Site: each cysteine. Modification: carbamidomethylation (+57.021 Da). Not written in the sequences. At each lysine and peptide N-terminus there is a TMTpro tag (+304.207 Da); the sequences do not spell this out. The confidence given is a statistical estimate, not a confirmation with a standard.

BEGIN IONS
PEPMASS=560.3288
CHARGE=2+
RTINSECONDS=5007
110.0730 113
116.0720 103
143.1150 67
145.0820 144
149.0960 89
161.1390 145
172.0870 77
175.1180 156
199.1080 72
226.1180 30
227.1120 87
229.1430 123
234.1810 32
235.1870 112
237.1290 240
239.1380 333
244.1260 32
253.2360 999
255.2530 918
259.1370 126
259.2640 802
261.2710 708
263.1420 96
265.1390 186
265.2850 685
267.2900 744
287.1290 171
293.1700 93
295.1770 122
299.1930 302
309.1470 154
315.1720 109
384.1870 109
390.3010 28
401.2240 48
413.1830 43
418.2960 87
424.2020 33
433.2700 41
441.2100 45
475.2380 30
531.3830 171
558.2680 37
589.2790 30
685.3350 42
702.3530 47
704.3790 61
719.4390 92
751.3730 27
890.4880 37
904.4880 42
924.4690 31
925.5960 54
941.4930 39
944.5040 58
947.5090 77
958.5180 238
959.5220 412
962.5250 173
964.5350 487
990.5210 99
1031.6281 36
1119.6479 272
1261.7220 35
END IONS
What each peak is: y(1) (175.12) | y(2)-NH3 (287.13) | y(3)-NH3 (384.19) | a(1) (390.30) | b(1) (418.30) | y(4)-NH3 (441.21) | b(2) (531.38) | y(5) (589.28) | y(6)-NH3 (685.34) | y(6) (702.35) | b(4) (719.44) | prec (1119.65)
Leading candidate: ILMGPER (fairly high)
PTMs: only the fixed ones
Molecular formula: C43[13C]7H87N11[15N]2O13S
Explained intensity: 11%
Order not fixed by the main ion series: M3-G4, P5-E6

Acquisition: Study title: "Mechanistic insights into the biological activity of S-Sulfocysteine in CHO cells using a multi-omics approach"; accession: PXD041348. The biological source of the sample is Cricetulus griseus. Recorded for this sample: run type: fraction series; strain: CHO-K1 GS; material: cells; extract: tryptic peptides, high pH reversed-phase fraction; fraction: fraction 3. Enzyme used for proteolysis: trypsin. Analysis was carried out on timsTOF Pro.